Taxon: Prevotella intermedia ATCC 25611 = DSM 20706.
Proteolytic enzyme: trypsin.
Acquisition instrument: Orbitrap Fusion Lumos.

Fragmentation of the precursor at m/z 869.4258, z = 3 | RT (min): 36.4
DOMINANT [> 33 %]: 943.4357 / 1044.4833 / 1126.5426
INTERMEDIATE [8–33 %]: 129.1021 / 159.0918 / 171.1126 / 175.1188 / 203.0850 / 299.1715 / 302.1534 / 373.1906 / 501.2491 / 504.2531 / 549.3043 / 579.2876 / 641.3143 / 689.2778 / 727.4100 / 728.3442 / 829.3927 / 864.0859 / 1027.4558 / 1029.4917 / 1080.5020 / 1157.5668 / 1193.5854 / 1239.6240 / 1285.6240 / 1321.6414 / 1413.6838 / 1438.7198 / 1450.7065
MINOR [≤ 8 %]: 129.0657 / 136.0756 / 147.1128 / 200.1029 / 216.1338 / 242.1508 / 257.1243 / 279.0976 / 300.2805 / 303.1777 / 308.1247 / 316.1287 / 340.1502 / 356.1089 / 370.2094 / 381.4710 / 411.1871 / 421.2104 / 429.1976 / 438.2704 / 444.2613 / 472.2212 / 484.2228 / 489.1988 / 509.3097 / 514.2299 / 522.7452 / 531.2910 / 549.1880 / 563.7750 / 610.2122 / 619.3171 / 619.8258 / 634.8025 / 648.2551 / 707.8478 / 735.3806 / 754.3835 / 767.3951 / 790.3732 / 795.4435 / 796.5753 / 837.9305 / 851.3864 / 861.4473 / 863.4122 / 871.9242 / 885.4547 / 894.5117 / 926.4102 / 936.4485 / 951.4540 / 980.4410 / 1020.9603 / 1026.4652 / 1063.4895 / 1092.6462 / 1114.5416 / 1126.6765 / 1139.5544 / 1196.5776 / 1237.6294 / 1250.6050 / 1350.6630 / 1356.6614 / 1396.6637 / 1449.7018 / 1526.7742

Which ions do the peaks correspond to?
175.12 [y1] | 303.18 [y2] | 504.25 [y4] | 641.31 [y5] | 728.34 [y6] | 829.39 [y7] | 943.44 [y8] | 472.22 [y8(2+)] | 1044.48 [y9] | 522.75 [y9(2+)] | 1157.57 [y10] | 579.29 [y10(2+)] | 1285.62 [y11] | 1356.66 [y12] | 1413.68 [y13] | 1526.77 [y14] | 871.92 [y16(2+)] | 936.45 [y17(2+)] | 1029.49 [y18(2+)] | 1114.54 [y20(2+)] | 216.13 [b2] | 549.30 [b5] | 735.38 [b6] | 951.45 [b8] | 1080.50 [b9] | 1193.59 [b10] | 1250.61 [b11] | 1321.64 [b12] | 1449.70 [b13] | 926.41 [y8-NH3] | 1026.47 [y9-H2O] | 1027.46 [y9-NH3] | 514.23 [y9-NH3(2+)] | 1139.55 [y10-H2O] | 634.80 [y11-NH3(2+)] | 1396.66 [y13-NH3] | 531.29 [b5-H2O] | 129.07 [GA internal] | 171.11 [GL internal] | 200.10 [AQ internal] | 242.15 [QL internal] | 257.12 [GAQ internal] | 308.12 [SYG internal] | 316.13 [WE internal] | 370.21 [IGAQ internal] | 421.21 [SYGL internal] | 136.08 [Y immonium] | 159.09 [W immonium] | 1450.71 [b13 M+1]

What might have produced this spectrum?
1. KSYGLWESEIGAQLTNTSHSNQR (99%)

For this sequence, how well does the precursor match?
Calculation gives m/z 869.4246, hence an error of +1.3 ppm.